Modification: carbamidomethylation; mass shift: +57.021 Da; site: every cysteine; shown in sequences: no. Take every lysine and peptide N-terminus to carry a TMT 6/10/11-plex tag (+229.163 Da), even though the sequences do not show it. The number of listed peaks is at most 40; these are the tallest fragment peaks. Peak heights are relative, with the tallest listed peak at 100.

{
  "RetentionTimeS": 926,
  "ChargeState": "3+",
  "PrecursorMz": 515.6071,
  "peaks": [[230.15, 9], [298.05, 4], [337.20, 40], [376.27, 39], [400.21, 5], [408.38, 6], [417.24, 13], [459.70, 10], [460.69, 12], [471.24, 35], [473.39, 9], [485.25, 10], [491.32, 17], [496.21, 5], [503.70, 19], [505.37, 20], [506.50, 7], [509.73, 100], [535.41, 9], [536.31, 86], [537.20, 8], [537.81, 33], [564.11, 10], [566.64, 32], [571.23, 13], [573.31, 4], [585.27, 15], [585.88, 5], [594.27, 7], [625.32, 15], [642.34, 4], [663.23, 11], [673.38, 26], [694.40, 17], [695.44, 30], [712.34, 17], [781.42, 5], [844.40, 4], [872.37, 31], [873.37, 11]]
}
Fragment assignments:
  376.27 y1 +K
  536.31 y2 +C
  673.38 y3 +H
  337.20 y3^2+
  417.24 y4^2+ +C
  460.69 y5^2+ +S
  537.81 y7^2+ +PG
  573.31 y8^2+ +A
  400.21 b2 +GL
  471.24 b3 +A
  625.32 b5 +PG
  712.34 b6 +S
  872.37 b7 +C
  505.37 b8^2+ +H
  585.27 b9^2+ +C
  694.40 b6-H2O
  496.21 b8-H2O^2+
  509.73 parent-H2O^3+
  537.20 y2 M+1
  873.37 b7 M+1
Putative IDs:
  GLAPGSCHCK (confident, 99%)
Mods: only the fixed ones
Elemental formula: C59[13C]8H111N17[15N]2O18S2
Monoisotopic mass: 1543.8005 Da
Matched intensity: 71%
Bond coverage: 7 of 9
From protein: Laminin subunit alpha-2 (LAMA2, P24043)
Taxon: Homo sapiens
Measured neutral mass: 1543.799 Da

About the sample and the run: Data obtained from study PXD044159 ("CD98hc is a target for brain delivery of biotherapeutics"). Organism of origin: Homo sapiens. Protein digestion was performed with trypsin. MS2 spectra: CID, acquired on Orbitrap Fusion. Fragment masses are of low resolution, good to about 0.5 m/z.